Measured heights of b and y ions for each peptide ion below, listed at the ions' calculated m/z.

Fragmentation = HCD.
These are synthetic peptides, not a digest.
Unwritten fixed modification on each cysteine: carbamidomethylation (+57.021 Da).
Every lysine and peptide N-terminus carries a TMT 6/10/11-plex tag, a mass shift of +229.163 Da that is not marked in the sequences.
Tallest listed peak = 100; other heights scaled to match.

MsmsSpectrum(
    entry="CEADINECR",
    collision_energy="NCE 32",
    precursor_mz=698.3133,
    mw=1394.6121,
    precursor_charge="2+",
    m_z=[175.119,335.150,390.201,464.192,519.243,578.235,590.281,691.319,705.307,806.346,818.392,877.383,932.435,1006.426,1061.477,1221.508],
    h=[19,62,16,4,19,4,10,83,100,6,22,16,20,16,47,11],
    label=["y1","y2","b1","y3","b2","y4","b3","y5","b4","y6","b5","y7","b6","y8","b7","b8"]
)

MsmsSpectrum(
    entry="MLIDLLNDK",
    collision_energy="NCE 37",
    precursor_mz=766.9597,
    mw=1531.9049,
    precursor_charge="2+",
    m_z=[361.211,376.276,474.295,491.303,587.379,605.346,702.406,718.430,815.490,831.514,928.574,946.541,1042.617,1059.625,1157.644,1172.709],
    h=[62,95,63,16,30,34,100,26,34,46,22,34,10,22,26,19],
    label=["b1","y1","b2","y2","b3","y3","b4","y4","b5","y5","b6","y6","b7","y7","b8","y8"]
)

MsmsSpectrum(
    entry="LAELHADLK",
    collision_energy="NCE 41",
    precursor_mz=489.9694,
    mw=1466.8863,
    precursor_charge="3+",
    m_z=[343.254,376.276,397.242,406.745,414.291,489.360,490.274,543.334,604.387,656.418,675.424,812.483],
    h=[14,20,5,4,25,34,5,100,20,42,25,3],
    label=["b1","y1","b5(2+)","y5(2+)","b2","y2","b7(2+)","b3","y3","b4","y4","y5"]
)

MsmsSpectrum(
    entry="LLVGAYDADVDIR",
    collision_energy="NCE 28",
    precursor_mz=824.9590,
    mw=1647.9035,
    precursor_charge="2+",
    m_z=[175.119,288.203,343.254,403.230,456.338,502.298,555.407,612.428,683.465,688.362,846.529,961.556,966.453,1032.593,1037.490,1094.511,1147.620,1193.580,1246.688,1306.664,1361.715,1474.799],
    h=[8,100,16,2,17,20,19,4,7,16,4,16,3,2,2,13,16,9,2,8,42,2],
    label=["y1","y2","b1","y3","b2","y4","b3","b4","b5","y6","b6","b7","y8","b8","y9","y10","b9","y11","b10","y12","b11","b12"]
)

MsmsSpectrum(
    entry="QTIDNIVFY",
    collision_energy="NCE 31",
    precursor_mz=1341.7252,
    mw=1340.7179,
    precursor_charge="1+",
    m_z=[358.229,459.276,572.361,687.387,801.430,914.514,1013.583,1160.651],
    h=[18,22,15,67,100,81,57,19],
    label=["b1","b2","b3","b4","b5","b6","b7","b8"]
)

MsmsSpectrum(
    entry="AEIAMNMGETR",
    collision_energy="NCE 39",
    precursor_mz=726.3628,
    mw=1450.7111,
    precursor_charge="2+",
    m_z=[175.119,276.167,301.207,430.250,462.231,543.334,593.271,614.371,707.314,745.412,838.355,859.455,909.392,990.495,1022.476,1047.516,1151.518,1176.559,1277.607],
    h=[59,91,37,100,9,46,13,80,12,39,13,41,23,8,19,8,13,5,4],
    label=["y1","y2","b1","b2","y4","b3","y5","b4","y6","b5","y7","b6","y8","b7","y9","b8","y10","b9","b10"]
)

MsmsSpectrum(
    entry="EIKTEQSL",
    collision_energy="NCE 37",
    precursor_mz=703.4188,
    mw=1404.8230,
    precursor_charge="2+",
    m_z=[132.102,219.134,347.193,359.213,465.805,472.297,530.326,594.355,637.871,829.555,930.602,934.541,1047.625,1059.645,1187.704],
    h=[5,6,2,55,22,25,99,100,51,7,3,22,25,9,3],
    label=["y1","y2","y3","b1","b4(2+)","b2","b5(2+)","b6(2+)","b7(2+)","b3","b4","y6","y7","b5","b6"]
)

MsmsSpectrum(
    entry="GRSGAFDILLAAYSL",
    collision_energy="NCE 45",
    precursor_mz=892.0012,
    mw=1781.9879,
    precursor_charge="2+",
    m_z=[132.102,219.134,443.293,460.743,517.285,573.827,630.369,805.452,920.479,1033.563,1146.647],
    h=[2,5,2,100,18,15,4,2,30,5,3],
    label=["y1","y2","b2","b7(2+)","b8(2+)","b9(2+)","b10(2+)","b6","b7","b8","b9"]
)

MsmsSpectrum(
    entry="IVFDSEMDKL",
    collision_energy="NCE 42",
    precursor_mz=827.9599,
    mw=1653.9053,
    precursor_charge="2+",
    m_z=[343.254,442.323,489.360,589.391,604.387,704.418,735.427,791.450,864.470,920.493,951.502,1051.533,1066.529,1166.560,1213.597,1312.666],
    h=[100,46,61,11,9,42,12,8,5,13,15,3,6,10,8,7],
    label=["b1","b2","y2","b3","y3","b4","y4","b5","y5","b6","y6","b7","y7","b8","y8","y9"]
)

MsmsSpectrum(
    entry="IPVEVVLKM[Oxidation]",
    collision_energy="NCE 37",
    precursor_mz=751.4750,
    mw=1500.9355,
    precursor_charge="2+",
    m_z=[343.254,440.307,523.311,539.375,580.352,636.395,668.418,668.952,735.464,767.486,834.532,866.555,963.575,979.639,1062.643,1159.696],
    h=[100,3,6,4,1,7,11,11,6,10,4,11,4,7,2,27],
    label=["b1","b2","y2","b3","y8(2+)","y3","b4","b8(2+)","y4","b5","y5","b6","y6","b7","y7","y8"]
)

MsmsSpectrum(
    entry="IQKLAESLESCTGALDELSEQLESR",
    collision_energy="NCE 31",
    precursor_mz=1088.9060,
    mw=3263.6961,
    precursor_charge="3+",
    m_z=[175.119,262.151,343.254,391.194,414.789,471.331,504.278,506.850,571.371,614.887,632.336,671.429,735.950,761.379,774.381,779.466,828.571,848.411,859.482,897.912,910.005,938.516,961.495,974.035,1012.692,1030.577,1088.090,1141.734,1152.611,1205.564,1209.154,1228.767,1252.670,1317.191,1318.649,1341.851,1389.686,1437.762,1446.707,1470.893,1502.283,1545.799,1547.755,1557.925,1707.785,1794.817],
    h=[8,28,10,14,6,10,11,15,38,33,19,35,100,14,3,40,3,46,37,3,42,55,30,87,6,53,54,9,39,67,24,6,8,11,45,5,17,9,40,11,6,6,19,5,8,11],
    label=["y1","y2","b1","y3","b3(2+)","b4(2+)","y4","b5(2+)","b6(2+)","b7(2+)","y5","b8(2+)","b9(2+)","y6","y14(2+)","b10(2+)","b3","y7","b11(2+)","y16(2+)","b12(2+)","b13(2+)","y8","b14(2+)","b5","b15(2+)","b16(2+)","b6","b17(2+)","y10","b18(2+)","b7","b19(2+)","b20(2+)","y11","b8","y12","b22(2+)","y13","b9","b23(2+)","b24(2+)","y14","b10","y15","y16"]
)

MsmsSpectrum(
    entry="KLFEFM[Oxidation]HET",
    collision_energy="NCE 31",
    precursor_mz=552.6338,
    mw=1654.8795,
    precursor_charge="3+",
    m_z=[120.066,249.108,267.105,294.218,350.760,386.167,424.294,488.815,562.349,587.428,635.867,704.397,976.623,1123.692,1270.727],
    h=[2,3,6,3,3,8,4,36,82,1,100,15,2,3,3],
    label=["y1","y2","y4(2+)","b1(2+)","b2(2+)","y3","b3(2+)","b4(2+)","b5(2+)","b1","b6(2+)","b7(2+)","b4","b5","b6"]
)

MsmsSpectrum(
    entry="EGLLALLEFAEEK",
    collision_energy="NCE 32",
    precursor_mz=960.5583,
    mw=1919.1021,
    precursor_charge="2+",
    m_z=[359.213,376.276,416.234,505.318,529.318,634.361,642.402,705.398,713.440,826.524,852.466,939.608,981.509,1068.650,1094.593,1207.677,1215.719,1278.714,1286.756,1391.798,1415.798,1504.882,1544.841,1561.904],
    h=[40,60,25,51,82,33,90,45,100,91,62,56,69,58,80,60,29,69,21,38,22,7,20,28],
    label=["b1","y1","b2","y2","b3","y3","b4","y4","b5","b6","y5","b7","y6","b8","y7","y8","b9","y9","b10","y10","b11","y11","b12","y12"]
)